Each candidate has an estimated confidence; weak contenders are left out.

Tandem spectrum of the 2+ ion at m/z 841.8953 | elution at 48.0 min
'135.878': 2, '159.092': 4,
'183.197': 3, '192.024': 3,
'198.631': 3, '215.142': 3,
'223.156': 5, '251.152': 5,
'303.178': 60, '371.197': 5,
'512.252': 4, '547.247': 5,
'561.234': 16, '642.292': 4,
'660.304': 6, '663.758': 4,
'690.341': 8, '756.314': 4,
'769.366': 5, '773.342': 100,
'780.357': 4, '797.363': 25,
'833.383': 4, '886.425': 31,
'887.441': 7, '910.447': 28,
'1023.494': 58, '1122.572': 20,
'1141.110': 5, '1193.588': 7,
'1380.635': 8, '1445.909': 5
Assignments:
mz,ion
303.178,y2
547.247,y4
773.342,y6
886.425,y7
1023.494,y8
512.252,y8++
1122.572,y9
1193.588,y10
690.341,y11++
561.234,b5
660.304,b6
797.363,b7
910.447,b8
1380.635,b12
756.314,y6-NH3
642.292,b6-H2O
769.366,a7
833.383,p-NH3++
223.156,int HI-CO
251.152,int HI
159.092,Imm-W
Candidate: TSDWAVHIPEEDQR, secure
Mass error: +3.8 ppm | Matched intensity: 90% | From protein: Uncharacterized protein CXorf38 (CXorf38, Q8TB03) | Position in protein: 210-223 | Organism: Homo sapiens | Order taken from the database: T1-D3, P9-E10, E11-D12, Q13-R14

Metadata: Sampled organism(s): Homo sapiens. Fragmentation used: HCD.